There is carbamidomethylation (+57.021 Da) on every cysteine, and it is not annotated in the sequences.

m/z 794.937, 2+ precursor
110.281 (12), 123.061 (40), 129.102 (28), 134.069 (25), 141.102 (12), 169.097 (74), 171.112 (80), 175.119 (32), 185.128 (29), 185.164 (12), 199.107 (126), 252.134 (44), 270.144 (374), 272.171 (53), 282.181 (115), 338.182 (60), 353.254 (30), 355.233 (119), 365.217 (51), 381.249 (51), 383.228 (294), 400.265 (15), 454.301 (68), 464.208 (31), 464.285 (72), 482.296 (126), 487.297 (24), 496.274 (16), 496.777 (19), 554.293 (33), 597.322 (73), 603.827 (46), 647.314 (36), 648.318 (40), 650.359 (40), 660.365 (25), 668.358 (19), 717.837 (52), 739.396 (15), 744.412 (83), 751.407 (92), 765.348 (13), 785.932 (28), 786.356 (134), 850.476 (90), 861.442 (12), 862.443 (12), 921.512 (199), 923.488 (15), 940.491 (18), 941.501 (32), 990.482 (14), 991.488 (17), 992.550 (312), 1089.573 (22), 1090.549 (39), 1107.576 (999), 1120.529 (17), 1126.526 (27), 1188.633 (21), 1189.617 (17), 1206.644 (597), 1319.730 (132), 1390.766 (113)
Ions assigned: 141.10 = PA-CO internal, 169.10 = PA internal, 171.11 = a2, 175.12 = y1, 185.13 = AL internal, 199.11 = b2, 252.13 = b3-H2O, 270.14 = b3, 272.17 = y2, 282.18 = PAL internal, 355.23 = a4, 365.22 = b4-H2O, 381.25 = PALV internal, 383.23 = b4, 400.27 = y3, 454.30 = a5, 464.29 = b5-H2O, 482.30 = b5, 487.30 = y4, 496.27 = PALVN(deam) internal, 496.78 = y9²⁺, 554.29 = y10²⁺, 597.32 = b6, 603.83 = y11²⁺, 650.36 = y5, 660.37 = y12²⁺, 668.36 = b7, 739.40 = b8, 744.41 = y14²⁺, 751.41 = y6, 785.93 = parent-H2O²⁺, 850.48 = y7, 921.51 = y8, 992.55 = y9, 1089.57 = y10-H2O, 1090.55 = y10-NH3, 1107.58 = y10, 1188.63 = y11-H2O, 1189.62 = b12, 1206.64 = y11, 1319.73 = y12, 1390.77 = y13
Best hit: TPALVN(deam)AAVTYSKPR - 99%
Mods: deamidation on N6
Theoretical neutral mass: 1587.8621 Da
Intensity explained: 88%
Bond coverage: 14 of 14
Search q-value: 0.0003
Protein match: ATP synthase F(0) complex subunit g, mitochondrial (ATP5MG, O75964)
Species: Homo sapiens
Precursor neutral mass: 1587.859 Da
Order taken from the database: none

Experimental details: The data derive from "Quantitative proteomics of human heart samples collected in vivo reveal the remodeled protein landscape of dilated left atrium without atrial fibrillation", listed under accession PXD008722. Sample source (organism): Homo sapiens. Recorded for this sample: material: right atrium biopsy; clinical group: mitral valve regurgitation; fraction: 2. Peptides were produced with trypsin as the protease. Instrument and fragmentation method: Q Exactive, HCD.